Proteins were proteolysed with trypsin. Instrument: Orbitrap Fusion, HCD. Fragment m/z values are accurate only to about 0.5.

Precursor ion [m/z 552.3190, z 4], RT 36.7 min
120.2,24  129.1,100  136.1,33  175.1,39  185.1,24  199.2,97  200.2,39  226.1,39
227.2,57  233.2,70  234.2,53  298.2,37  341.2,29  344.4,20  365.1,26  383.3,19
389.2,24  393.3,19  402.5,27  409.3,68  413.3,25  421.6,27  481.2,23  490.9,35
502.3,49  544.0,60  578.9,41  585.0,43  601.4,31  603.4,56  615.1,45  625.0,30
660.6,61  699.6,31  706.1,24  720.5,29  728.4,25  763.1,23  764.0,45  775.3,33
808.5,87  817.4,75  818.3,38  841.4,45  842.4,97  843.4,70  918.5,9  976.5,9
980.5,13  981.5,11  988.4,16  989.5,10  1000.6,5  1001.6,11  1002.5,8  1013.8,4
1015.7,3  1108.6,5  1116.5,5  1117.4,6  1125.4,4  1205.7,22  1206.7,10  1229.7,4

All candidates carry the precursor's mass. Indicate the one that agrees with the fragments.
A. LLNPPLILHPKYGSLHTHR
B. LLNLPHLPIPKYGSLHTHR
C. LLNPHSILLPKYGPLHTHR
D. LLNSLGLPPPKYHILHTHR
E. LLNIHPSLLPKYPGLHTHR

Final answer: E, LLNIHPSLLPKYPGLHTHR.

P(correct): 99%
Fragment annotation: immonium Y 136.1 | y1 175.1 | a2 199.2 | b2 227.2 | b3 341.2 | y7++ 409.3 | y3 413.3 | y8++ 490.9 | y15+++ 585.0 | y10++ 603.4 | y6 720.5 | b7 775.3 | y14++ 808.5 | y7 817.4 | y7 isotope 818.3 | y8 980.5 | b9 1001.6 | b9 isotope 1002.5 | y9 1108.6 | y10 1205.7 | y10 isotope 1206.7